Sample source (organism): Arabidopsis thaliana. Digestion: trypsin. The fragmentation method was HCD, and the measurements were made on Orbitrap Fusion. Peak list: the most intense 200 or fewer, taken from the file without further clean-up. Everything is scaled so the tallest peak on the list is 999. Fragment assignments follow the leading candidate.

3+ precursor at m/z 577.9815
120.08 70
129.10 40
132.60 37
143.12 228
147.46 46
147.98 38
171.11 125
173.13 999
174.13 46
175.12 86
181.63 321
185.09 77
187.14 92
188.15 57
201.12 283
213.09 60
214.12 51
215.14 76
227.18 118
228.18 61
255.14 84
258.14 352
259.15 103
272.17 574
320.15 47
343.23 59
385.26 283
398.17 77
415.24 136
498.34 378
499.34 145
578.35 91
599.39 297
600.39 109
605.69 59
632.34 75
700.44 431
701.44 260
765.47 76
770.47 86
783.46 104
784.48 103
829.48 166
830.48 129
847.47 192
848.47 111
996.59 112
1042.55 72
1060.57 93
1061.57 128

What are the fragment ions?
175.12 → y1 +R
272.17 → y2 +P
385.26 → y3 +I
498.34 → y4 +L
599.39 → y5 +T
700.44 → y6 +T
847.47 → y7 +M[+15.9949]
1060.57 → y10 +GGV
201.12 → b2 +SL
258.14 → b3 +G
255.14 → y2-NH3
415.24 → y7-H2O^2+
996.59 → y10-CH4SO
173.13 → a2
143.12 → internal LG-CO
171.11 → internal LG
187.14 → internal TL-CO
214.12 → internal GGV
215.14 → internal TL
227.18 → internal LI
174.13 → a2 isotope
259.15 → b3 isotope
499.34 → y4 isotope
600.39 → y5 isotope
701.44 → y6 isotope
848.47 → y7 isotope

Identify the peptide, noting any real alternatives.
#1 SLGLETAGGVM[+15.9949]TTLIPR: high, 99%

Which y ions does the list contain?
y1, y2, y3, y4, y5, y6, y7 and y10.

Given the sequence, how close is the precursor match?
Expected m/z 577.9818; deviation -0.6 ppm.

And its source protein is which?
Heat shock 70 kDa protein 1 (HSP70-1, P22953), residues 406 to 422.